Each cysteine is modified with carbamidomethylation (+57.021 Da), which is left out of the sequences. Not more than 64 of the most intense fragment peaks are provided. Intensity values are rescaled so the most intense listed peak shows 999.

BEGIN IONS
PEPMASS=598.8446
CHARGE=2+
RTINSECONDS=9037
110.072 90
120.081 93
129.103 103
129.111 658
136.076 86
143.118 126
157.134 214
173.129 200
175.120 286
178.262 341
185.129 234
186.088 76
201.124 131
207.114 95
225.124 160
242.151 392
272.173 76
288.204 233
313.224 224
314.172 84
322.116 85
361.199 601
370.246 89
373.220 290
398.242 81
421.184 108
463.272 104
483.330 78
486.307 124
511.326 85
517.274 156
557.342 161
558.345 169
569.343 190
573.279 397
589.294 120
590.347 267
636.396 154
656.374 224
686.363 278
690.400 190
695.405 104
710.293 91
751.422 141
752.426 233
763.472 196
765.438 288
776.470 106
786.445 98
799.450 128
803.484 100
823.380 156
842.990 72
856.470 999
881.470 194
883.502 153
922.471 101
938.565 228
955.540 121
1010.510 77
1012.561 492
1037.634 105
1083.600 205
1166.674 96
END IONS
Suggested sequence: IAGVGLLPDWR 99%
Molecular formula: C56H89N15O14
Calculated mass: 1195.6713 Da
Mass error: +2.8 ppm
Share of listed intensity explained: 38%
Bonds covered: 9 of 10
Protein: Phosphoribosylformylglycinamidine synthase subunit PurL (purL, Q2K7X0)
Organism: Rhizobium etli
Measured neutral mass: 1195.675 Da
Order taken from the database: P8-D9
Peak labels: 175.120 = y1 +R | 361.199 = y2 +W | 573.279 = y4 +PD | 686.363 = y5 +L | 799.450 = y6 +L | 856.470 = y7 +G | 955.540 = y8 +V | 1012.561 = y9 +G | 1083.600 = y10 +A | 185.129 = b2 +IA | 242.151 = b3 +G | 398.242 = b5 +VG | 511.326 = b6 +L | 157.134 = a2 | 370.246 = a5 | 483.330 = a6

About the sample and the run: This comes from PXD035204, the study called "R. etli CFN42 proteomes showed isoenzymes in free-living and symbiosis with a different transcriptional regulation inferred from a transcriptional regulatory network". Sample species: Rhizobium etli CFN 42. Recorded for this sample: strain: CFN42; material: free-living cells; setting: free-living culture; time: 6 h growth; medium: minimal medium with ammonium chloride and succinate. The proteins were cleaved with trypsin. Acquired on LTQ with HCD.